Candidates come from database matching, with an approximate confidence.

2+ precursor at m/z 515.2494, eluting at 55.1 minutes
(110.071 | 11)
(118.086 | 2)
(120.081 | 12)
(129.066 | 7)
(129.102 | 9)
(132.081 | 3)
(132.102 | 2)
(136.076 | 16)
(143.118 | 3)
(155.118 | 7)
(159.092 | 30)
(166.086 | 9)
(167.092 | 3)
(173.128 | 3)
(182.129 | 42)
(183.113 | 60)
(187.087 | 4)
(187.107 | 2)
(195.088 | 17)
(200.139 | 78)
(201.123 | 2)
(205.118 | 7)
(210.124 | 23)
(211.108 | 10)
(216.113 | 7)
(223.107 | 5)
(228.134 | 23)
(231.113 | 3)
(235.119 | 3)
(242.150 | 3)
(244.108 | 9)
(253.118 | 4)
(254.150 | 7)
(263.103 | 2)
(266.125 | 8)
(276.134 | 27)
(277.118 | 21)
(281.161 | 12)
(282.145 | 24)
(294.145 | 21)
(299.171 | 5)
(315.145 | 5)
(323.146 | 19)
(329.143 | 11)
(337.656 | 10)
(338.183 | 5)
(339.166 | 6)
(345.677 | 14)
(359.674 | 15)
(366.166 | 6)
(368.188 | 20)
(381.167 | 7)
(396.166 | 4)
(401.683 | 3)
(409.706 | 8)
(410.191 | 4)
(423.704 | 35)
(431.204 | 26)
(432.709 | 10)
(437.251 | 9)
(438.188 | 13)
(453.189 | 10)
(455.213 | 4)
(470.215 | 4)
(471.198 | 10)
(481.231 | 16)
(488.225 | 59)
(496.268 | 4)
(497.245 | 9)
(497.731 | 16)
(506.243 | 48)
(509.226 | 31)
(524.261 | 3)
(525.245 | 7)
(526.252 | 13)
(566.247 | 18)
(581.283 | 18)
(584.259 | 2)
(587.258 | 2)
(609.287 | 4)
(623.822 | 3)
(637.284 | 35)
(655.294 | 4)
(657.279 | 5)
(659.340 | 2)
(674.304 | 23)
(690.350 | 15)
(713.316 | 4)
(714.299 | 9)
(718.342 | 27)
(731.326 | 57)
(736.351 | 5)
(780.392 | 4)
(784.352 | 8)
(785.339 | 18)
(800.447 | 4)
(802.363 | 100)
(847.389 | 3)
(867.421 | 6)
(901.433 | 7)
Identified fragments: 166.086 y1 | 294.145 y2 | 431.204 y3 | 488.225 y4 | 674.304 y5 | 337.656 y5++ | 731.326 y6 | 366.166 y6++ | 802.363 y7 | 401.683 y7++ | 901.433 y8 | 228.134 b2 | 299.171 b3 | 736.351 b7 | 432.709 b8++ | 276.134 y2-H2O | 277.118 y2-NH3 | 470.215 y4-H2O | 471.198 y4-NH3 | 657.279 y5-NH3 | 329.143 y5-NH3++ | 714.299 y6-NH3 | 785.339 y7-NH3 | 210.124 b2-H2O | 211.108 b2-NH3 | 281.161 b3-H2O | 282.145 b3-NH3 | 338.183 b4-H2O | 339.166 b4-NH3 | 524.261 b5-H2O | 525.245 b5-NH3 | 581.283 b6-H2O | 718.342 b7-H2O | 359.674 b7-H2O++ | 847.389 b8-NH3 | 423.704 b8-H2O++ | 200.139 a2 | 506.243 parent-H2O++ | 129.066 internal-AG | 167.092 internal-GH-CO | 195.088 internal-GH | 216.113 internal-GW-CO | 244.108 internal-GW | 266.125 internal-HQ | 315.145 internal-AGW | 323.146 internal-GHQ | 381.167 internal-WGH | 438.188 internal-GWGH | 509.226 internal-WGHQ | 110.071 immonium H | 120.081 immonium F | 159.092 immonium W
Peptide candidates:
- QVAGWGHQF [0.99]
Modifications: none; Chemical formula: C48H64N14O12; Calculated monoisotopic mass: 1028.4828 Da; Mass error: +1.4 ppm; Share of listed intensity explained: 69%; Bonds covered: 8 of 8; Protein: Coagulation factor XII (F12, P00748); Position in protein: 501-509; Neutral mass: 1028.484 Da; Order not fixed by the main ion series: none

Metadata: The sample material stems from Homo sapiens. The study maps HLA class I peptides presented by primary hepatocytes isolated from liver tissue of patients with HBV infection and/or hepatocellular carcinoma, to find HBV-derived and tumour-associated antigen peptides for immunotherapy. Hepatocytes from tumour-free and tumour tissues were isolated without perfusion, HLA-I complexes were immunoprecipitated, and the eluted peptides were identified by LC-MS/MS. Experimental condition: extract: HLA-I bound peptides (immunoprecipitation). The experiment did not involve protease digestion of the sample. How were the spectra acquired? On Orbitrap Fusion Lumos, using HCD.